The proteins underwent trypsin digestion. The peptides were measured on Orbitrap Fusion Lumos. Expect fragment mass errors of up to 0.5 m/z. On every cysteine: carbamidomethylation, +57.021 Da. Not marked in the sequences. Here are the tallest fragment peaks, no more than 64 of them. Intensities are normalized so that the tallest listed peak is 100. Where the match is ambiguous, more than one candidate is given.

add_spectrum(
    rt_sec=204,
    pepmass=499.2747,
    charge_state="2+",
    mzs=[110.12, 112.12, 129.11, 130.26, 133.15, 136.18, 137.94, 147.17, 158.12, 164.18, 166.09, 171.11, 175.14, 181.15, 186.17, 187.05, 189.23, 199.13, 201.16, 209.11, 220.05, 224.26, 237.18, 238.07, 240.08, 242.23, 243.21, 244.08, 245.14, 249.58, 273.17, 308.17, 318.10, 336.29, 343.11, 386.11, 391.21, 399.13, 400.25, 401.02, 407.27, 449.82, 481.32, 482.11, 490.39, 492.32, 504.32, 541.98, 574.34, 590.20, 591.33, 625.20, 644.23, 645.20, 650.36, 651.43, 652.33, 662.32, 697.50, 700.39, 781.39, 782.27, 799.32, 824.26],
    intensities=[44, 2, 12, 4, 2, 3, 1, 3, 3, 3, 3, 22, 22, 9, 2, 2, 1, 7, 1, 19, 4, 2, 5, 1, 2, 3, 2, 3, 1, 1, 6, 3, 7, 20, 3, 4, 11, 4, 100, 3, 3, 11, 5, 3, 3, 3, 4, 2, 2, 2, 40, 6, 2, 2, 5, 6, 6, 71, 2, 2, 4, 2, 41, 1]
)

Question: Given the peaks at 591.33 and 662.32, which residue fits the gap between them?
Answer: The spacing of 70.99 matches alanine (A), whose residue mass is 71.04.

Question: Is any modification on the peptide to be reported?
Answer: None to report.

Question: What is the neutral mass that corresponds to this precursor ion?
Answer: By the relation M = (m/z − 1.00728) × 2, M is 996.535 Da.

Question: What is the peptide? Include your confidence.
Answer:
- VVHASTLDR	almost certain, 99%

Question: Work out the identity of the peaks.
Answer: {"110.12": "immonium H", "158.12": "y1-NH3", "171.11": "a2", "175.14": "y1", "181.15": "b2-H2O", "199.13": "b2", "273.17": "y2-NH3", "308.17": "a3", "336.29": "b3", "391.21": "y7-H2O++", "400.25": "y7++", "407.27": "b4", "449.82": "y8++", "490.39": "precursor-H2O++", "504.32": "y4", "574.34": "y5-NH3", "591.33": "y5", "662.32": "y6", "781.39": "y7-H2O", "782.27": "y7-H2O M+1", "799.32": "y7"}

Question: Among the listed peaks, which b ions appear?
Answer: b2, b3 and b4.

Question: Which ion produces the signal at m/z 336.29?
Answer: That's b3 at m/z 336.29, in other words the first 3 residues (VVH), charge 1+.

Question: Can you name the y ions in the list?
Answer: y1, y4, y5, y6, y7 and y8.

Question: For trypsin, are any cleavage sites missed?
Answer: Missed cleavages: none.